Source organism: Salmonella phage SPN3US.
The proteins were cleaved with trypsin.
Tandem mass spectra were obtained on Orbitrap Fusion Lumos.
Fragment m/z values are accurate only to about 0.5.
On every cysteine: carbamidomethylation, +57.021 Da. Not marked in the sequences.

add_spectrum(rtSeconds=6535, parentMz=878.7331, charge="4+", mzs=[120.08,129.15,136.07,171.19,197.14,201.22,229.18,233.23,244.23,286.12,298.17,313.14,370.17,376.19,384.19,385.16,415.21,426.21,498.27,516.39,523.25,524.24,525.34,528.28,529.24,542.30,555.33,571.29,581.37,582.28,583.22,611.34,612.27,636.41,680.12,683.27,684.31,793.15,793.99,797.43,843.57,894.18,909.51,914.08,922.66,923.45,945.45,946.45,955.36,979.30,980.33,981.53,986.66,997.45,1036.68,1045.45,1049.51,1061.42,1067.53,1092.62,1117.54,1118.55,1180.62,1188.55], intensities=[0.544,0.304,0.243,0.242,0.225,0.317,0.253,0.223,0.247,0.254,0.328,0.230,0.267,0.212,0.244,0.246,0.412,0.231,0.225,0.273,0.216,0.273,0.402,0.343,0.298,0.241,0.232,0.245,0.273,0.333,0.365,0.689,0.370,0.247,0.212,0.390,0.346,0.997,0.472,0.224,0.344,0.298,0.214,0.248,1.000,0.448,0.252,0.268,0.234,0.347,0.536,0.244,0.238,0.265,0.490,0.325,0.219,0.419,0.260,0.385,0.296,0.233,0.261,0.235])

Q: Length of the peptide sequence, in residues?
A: It contains 34 residues.

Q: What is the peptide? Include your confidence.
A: KVAAQIPNGSTLFIDIGTTPEAVAHALLGHSNLR
Assignment confidence: 0.99

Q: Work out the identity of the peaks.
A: Imm-F = 120.08, b4 = 370.17, y3-H2O = 384.19, y3-NH3 = 385.16, b5 = 498.27, b6 = 611.34, b6 M+1 = 612.27, y13++ = 680.12, y6 = 683.27, y15++ = 793.15, y17++ = 894.18, y8 = 909.51, y18++ = 922.66, y19++ = 979.30, y9 = 980.33, y20++ = 1036.68, b11-H2O = 1049.51, b11 = 1067.53, y10 = 1117.54, y10 M+1 = 1118.55, b12 = 1180.62, y11 = 1188.55

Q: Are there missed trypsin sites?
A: 1 skipped, after K1.

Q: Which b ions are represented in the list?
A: b4, b5, b6, b11 and b12.

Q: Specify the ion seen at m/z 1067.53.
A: At m/z 1067.53 the ion is b11, which denotes the first 11 residues (KVAAQIPNGST), charge 1+.